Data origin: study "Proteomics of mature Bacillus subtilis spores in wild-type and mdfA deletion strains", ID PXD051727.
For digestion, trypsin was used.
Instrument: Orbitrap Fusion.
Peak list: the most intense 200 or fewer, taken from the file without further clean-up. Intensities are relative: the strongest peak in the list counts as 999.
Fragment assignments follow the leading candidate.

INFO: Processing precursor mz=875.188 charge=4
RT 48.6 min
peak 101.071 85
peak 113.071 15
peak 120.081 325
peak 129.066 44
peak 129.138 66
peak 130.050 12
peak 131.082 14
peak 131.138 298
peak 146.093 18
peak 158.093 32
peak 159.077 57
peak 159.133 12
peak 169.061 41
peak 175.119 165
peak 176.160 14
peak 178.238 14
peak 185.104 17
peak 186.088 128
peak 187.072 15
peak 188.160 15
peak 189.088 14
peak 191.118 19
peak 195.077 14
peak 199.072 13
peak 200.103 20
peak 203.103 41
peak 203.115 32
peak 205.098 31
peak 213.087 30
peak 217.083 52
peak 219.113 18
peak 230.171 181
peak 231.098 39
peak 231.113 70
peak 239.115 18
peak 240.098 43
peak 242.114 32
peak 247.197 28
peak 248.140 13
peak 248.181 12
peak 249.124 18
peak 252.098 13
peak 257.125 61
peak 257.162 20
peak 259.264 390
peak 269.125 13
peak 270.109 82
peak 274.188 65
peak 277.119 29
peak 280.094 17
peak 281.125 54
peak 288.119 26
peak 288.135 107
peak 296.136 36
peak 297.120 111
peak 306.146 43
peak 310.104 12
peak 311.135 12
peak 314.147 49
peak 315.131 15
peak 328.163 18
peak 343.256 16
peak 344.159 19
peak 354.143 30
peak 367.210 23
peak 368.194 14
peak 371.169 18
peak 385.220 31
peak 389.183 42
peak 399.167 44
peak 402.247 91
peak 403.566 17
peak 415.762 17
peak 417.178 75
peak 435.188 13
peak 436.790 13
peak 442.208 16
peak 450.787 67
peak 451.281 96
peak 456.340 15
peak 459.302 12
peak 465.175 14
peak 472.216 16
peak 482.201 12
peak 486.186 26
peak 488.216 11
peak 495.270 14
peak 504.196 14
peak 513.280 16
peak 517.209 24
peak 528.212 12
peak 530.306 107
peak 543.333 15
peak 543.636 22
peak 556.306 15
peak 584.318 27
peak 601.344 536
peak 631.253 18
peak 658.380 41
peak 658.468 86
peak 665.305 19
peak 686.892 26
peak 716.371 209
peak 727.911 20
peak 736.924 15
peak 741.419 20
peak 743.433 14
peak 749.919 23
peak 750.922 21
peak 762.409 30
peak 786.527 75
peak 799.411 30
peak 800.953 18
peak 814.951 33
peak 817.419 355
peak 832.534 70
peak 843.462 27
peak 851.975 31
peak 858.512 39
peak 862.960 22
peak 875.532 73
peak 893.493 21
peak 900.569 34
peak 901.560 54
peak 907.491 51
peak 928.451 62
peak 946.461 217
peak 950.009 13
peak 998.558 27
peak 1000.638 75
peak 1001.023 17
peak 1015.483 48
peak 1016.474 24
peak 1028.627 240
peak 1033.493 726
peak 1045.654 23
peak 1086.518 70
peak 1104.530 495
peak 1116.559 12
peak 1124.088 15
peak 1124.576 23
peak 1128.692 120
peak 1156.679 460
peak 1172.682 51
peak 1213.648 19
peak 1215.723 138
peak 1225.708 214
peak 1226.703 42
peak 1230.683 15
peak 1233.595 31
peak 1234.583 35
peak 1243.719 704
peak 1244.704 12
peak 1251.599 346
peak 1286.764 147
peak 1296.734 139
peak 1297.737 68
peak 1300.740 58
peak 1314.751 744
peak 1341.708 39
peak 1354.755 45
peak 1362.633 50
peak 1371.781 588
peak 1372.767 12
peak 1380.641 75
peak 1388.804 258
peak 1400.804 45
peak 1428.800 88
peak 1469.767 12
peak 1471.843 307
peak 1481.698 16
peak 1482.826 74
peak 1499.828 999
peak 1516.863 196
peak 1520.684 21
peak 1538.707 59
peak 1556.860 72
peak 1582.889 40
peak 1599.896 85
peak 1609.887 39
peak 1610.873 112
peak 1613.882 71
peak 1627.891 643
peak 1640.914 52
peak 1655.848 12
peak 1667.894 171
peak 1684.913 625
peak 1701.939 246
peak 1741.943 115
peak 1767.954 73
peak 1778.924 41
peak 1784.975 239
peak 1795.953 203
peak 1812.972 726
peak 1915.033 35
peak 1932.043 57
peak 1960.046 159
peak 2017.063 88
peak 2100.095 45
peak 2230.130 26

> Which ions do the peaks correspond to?
175.119 y1, 274.188 y2, 402.247 y3, 530.306 y4, 601.344 y5, 716.371 y6, 817.419 y7, 946.461 y8, 1033.493 y9, 1104.530 y10, 1251.599 y11, 1380.641 y12, 1481.698 y13, 1538.707 y14, 543.333 b5++, 1172.682 b6, 1243.719 b7, 1314.751 b8, 1371.781 b9, 1499.828 b10, 1627.891 b11, 1684.913 b12, 1812.972 b13, 1960.046 b14, 2017.063 b15, 1124.088 b17++, 158.093 y1-NH3, 257.162 y2-NH3, 385.220 y3-NH3, 513.280 y4-NH3, 584.318 y5-NH3, 799.411 y7-H2O, 928.451 y8-H2O, 1015.483 y9-H2O, 1016.474 y9-NH3, 1086.518 y10-H2O, 1233.595 y11-H2O, 1234.583 y11-NH3, 1362.633 y12-H2O, 1225.708 b7-H2O, 1296.734 b8-H2O, 1354.755 b9-NH3, 741.419 b10-H2O++, 1609.887 b11-H2O, 1610.873 b11-NH3, 1667.894 b12-NH3, 1795.953 b13-NH3, 2100.095 b16-H2O, 2230.130 b17-NH3, 1215.723 a7, 1286.764 a8, 1471.843 a10, 1599.896 a11, 1784.975 a13, 1932.043 a14, 129.066 int AG, 131.082 int SA-CO, 159.077 int SA, 186.088 int GQ, 187.072 int DA, 189.088 int SE-CO, 191.118 int FA-CO, 199.072 int SE-H2O, 200.103 int AQ, 203.103 int TE-CO, 205.098 int FG, 213.087 int TE-H2O, 217.083 int SE, 219.113 int FA, 231.098 int TE, 249.124 int EF-CO, 257.125 int QQ, 270.109 int GTE-H2O, 277.119 int EF, 288.119 int GTE, 288.135 int FGT-H2O, 306.146 int FGT, 314.147 int GQQ, 315.131 int DAQ, 328.163 int AQQ, 344.159 int QQS, 371.169 int QNQ, 435.188 int FGTE, 442.208 int QQGQ, 101.071 imm Q, 120.081 imm F, 230.171 tag ion, 129.138 reporter ion, 131.138 reporter ion, 1226.703 b7-H2O iso1, 1297.737 b8-H2O iso1

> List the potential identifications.
[+229.1629]-K[+229.1629]QNQQSAAGQQGQFGTEFASETDAQQVR, very strong

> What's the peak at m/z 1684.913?
The signal at m/z 1684.913 is annotated b12: the first 12 residues (KQNQQSAAGQQG), charge 1+.

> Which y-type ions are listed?
y1, y2, y3, y4, y5, y6, y7, y8, y9, y10, y11, y12, y13 and y14.

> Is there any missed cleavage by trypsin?
Number missed: 1, directly after K1.